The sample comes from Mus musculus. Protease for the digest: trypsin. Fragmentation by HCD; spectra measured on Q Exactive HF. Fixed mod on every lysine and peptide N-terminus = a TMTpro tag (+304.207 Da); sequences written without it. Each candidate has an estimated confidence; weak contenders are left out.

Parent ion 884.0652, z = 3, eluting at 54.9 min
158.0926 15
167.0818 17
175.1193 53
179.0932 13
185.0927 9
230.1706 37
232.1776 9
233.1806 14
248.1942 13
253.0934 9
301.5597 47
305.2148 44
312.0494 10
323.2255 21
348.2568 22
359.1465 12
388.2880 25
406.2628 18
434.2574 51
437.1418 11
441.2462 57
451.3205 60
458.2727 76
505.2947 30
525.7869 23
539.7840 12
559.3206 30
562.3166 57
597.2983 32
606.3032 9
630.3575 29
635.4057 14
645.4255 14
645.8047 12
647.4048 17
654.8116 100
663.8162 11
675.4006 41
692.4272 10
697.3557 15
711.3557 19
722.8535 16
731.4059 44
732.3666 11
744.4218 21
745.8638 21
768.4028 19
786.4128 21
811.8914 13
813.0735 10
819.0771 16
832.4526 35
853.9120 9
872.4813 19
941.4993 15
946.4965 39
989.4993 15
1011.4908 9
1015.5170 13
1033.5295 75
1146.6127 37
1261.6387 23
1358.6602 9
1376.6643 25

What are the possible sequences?
EAGLS[Phospho]QS[Phospho]HDDLSNTTATPSVR
Conf.: 99%
Could also be: none close

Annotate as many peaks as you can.
458.2727 [y4+], 1033.5295 [y10+], 562.3166 [b3+], 441.2462 [y4-NH3+], 175.1193 [y1+], 434.2574 [b1+], 305.2148 [intact tag], 731.4059 [y7+], 675.4006 [b4+], 946.4965 [y9+], 1146.6127 [y11+], 832.4526 [y8+], 505.2947 [b2+], 559.3206 [y5+], 630.3575 [y6+], 1376.6643 [y13+], 1261.6387 [y12+], 744.4218 [b5-H3PO4+], 872.4813 [b6-H3PO4+], 406.2628 [a1+], 167.0818 [int(PS-H2O)], 647.4048 [a4+], 158.0926 [y1-NH3+], 1015.5170 [y10-H2O+], 185.0927 [int(PS)], 1358.6602 [y13-H2O+], 253.0934 [int(HD)]

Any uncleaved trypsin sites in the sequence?
None.

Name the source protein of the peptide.
Phospholipid transfer protein C2CD2L (C2cd2l, Q80X80), residues 656 to 676; the same sequence is also encoded elsewhere (other genes: 1).

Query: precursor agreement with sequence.
Error in ppm: +3.5 (calculated m/z 884.0621).